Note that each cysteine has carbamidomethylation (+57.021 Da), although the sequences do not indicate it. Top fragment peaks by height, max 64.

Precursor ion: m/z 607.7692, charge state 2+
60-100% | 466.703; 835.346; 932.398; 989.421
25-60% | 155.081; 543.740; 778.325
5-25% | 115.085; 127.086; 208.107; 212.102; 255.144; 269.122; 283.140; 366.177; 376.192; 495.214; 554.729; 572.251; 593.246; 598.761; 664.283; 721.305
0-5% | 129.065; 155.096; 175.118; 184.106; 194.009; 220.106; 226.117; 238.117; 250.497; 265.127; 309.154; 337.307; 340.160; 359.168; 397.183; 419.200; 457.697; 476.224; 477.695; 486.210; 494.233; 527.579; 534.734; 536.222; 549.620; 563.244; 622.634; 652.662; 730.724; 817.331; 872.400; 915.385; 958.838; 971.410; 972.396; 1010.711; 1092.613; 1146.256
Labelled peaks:
- y1 +R, 175.118
- y4 +GGS, 376.192
- y5 +C, 536.222
- y6 +G, 593.246
- y7 +A, 664.283
- y8 +G, 721.305
- y9 +G, 778.325
- y10 +G, 835.346
- y11 +P, 932.398
- y11(2+), 466.703
- y12 +G, 989.421
- y12(2+), 495.214
- y13(2+) +P, 543.740
- y14(2+) +G, 572.251
- b2 +AG, 129.065
- b3 +P, 226.117
- b4 +G, 283.140
- b7 +PGG, 494.233
- y4-NH3, 359.168
- y10-H2O, 817.331
- y11-H2O(2+), 457.697
- y12-H2O, 971.410
- y12-NH3, 972.396
- y12-H2O(2+), 486.210
- y13-H2O(2+), 534.734
- y14-H2O(2+), 563.244
- b3-H2O, 208.107
- b4-H2O, 265.127
- b6-H2O, 419.200
- b7-H2O, 476.224
- a4, 255.144
- parent-H2O(2+), 598.761
- internal GP-CO, 127.086
- internal GP, 155.081
- internal GPG, 212.102
- internal GPGG, 269.122
- internal GPGP, 309.154
- internal PGGGA, 340.160
- internal PGPGG, 366.177
- internal PGGGAG, 397.183
Sequence: AGPGPGGGAGCGGSR, probability 99%
Modifications: only the fixed ones
Elemental formula: C46H75N19O18S
Precursor mass error: -1.6 ppm
Explained intensity: 91%
Backbone bonds with an ion: 12 of 14

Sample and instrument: Sample details: run type: standard. Dissociation method: HCD. Source: synthetic peptides.